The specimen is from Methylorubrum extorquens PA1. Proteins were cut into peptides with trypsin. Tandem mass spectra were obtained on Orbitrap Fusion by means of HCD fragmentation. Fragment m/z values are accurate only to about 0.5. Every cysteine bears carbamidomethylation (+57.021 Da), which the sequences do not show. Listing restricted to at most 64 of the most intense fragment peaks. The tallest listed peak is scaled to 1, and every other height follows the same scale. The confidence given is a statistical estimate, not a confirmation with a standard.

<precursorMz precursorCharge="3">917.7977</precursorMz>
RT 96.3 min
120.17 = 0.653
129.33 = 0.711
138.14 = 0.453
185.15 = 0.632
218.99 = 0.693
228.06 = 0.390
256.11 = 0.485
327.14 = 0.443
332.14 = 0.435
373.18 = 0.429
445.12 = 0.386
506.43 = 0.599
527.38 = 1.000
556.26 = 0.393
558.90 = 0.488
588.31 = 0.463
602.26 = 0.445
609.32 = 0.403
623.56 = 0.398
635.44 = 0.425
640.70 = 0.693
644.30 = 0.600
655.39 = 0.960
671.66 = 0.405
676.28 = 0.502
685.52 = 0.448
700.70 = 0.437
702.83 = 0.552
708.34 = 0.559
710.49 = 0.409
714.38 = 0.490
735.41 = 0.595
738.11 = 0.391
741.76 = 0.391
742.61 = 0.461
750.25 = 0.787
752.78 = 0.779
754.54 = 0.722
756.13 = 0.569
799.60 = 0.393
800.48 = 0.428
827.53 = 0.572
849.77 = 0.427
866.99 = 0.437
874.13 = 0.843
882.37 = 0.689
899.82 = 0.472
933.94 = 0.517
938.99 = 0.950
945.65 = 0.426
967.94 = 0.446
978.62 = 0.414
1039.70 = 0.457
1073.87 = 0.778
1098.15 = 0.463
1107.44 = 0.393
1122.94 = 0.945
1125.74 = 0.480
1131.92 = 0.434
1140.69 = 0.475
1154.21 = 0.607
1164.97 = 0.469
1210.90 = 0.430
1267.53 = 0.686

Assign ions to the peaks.
* 373.18 = y3 +PTR
* 527.38 = y5 +PG
* 655.39 = y6 +Q
* 754.54 = y7 +V
* 938.99 = y17^2
* 1154.21 = y21^2
* 1210.90 = y22^2 +L
* 1267.53 = y23^2 +L
* 218.99 = b2 +AM(ox)
* 332.14 = b3 +L
* 714.38 = b12^2
* 750.25 = b13^2 +A
* 800.48 = b14^2 +T
* 1039.70 = y10 or y19^2
* 120.17 = imm F

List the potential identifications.
#1 AM(ox)LLDNDSTRFFATIGDLVQPGPTR, 99%

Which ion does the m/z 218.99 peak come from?
The ion b2 gives the peak at m/z 218.99; it corresponds to the first 2 residues (AM), charge 1+.

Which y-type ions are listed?
y3, y5, y6, y7, y17, y21, y22 and y23.

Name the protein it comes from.
Glycerate kinase (KEC54_15440, A0AAX3WA75), residues 401 to 425 (not unique: other genes encoding it, 3).

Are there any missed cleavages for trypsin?
1 left uncut: after R10.